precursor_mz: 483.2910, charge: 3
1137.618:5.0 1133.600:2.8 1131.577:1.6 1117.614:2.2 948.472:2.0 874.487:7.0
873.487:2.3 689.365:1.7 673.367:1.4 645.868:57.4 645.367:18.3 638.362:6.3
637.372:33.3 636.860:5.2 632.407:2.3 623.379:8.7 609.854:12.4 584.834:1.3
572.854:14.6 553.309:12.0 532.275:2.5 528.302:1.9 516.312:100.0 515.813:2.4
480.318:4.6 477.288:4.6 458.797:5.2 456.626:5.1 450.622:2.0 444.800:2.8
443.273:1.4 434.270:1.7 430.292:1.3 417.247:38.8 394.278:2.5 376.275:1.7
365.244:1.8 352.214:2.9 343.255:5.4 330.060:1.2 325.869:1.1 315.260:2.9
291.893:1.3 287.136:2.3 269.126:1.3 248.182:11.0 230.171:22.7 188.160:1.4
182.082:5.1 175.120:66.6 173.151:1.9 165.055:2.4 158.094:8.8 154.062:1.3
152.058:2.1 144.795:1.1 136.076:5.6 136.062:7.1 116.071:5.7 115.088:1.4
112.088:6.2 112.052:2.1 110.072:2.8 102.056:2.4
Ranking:
#1 (tmt)-APPAHKSILER (low, 50%)
Peak assignments:
1137.618:5.0(unknown) 1133.600:2.8(unknown) 1131.577:1.6(unknown) 1117.614:2.2(unknown) 948.472:2.0(unknown) 874.487:7.0(unknown)
873.487:2.3(unknown) 689.365:1.7(unknown) 673.367:1.4(unknown) 645.868:57.4(unknown) 645.367:18.3(unknown) 638.362:6.3(unknown)
637.372:33.3(b10++) 636.860:5.2(unknown) 632.407:2.3(unknown) 623.379:8.7(unknown) 609.854:12.4(unknown) 584.834:1.3(unknown)
572.854:14.6(b9++) 553.309:12.0(unknown) 532.275:2.5(unknown) 528.302:1.9(unknown) 516.312:100.0(b8++) 515.813:2.4(unknown)
480.318:4.6(unknown) 477.288:4.6(y8++) 458.797:5.2(unknown) 456.626:5.1(unknown) 450.622:2.0(unknown) 444.800:2.8(unknown)
443.273:1.4(unknown) 434.270:1.7(unknown) 430.292:1.3(unknown) 417.247:38.8(y3) 394.278:2.5(unknown) 376.275:1.7(unknown)
365.244:1.8(unknown) 352.214:2.9(b5++) 343.255:5.4(unknown) 330.060:1.2(unknown) 325.869:1.1(unknown) 315.260:2.9(unknown)
291.893:1.3(unknown) 287.136:2.3(y2-NH3) 269.126:1.3(unknown) 248.182:11.0(unknown) 230.171:22.7(whole tag) 188.160:1.4(unknown)
182.082:5.1(unknown) 175.120:66.6(y1) 173.151:1.9(unknown) 165.055:2.4(unknown) 158.094:8.8(y1-NH3) 154.062:1.3(unknown)
152.058:2.1(unknown) 144.795:1.1(unknown) 136.076:5.6(unknown) 136.062:7.1(unknown) 116.071:5.7(unknown) 115.088:1.4(unknown)
112.088:6.2(immonium R-NH3) 112.052:2.1(unknown) 110.072:2.8(immonium H) 102.056:2.4(immonium E)

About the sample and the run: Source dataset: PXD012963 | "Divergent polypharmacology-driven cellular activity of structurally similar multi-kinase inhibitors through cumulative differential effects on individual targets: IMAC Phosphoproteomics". The sample material stems from Homo sapiens. Sample conditions: strain: NCI-H1155; material: cells; health: lung cancer cell line; dose: 1 µM; time: 3 h; extract: IMAC phosphopeptide enrichment; tmt channels: DMSO vehicle, foretinib, cabozantinib (duplicates each). For these measurements the instrument was Q Exactive.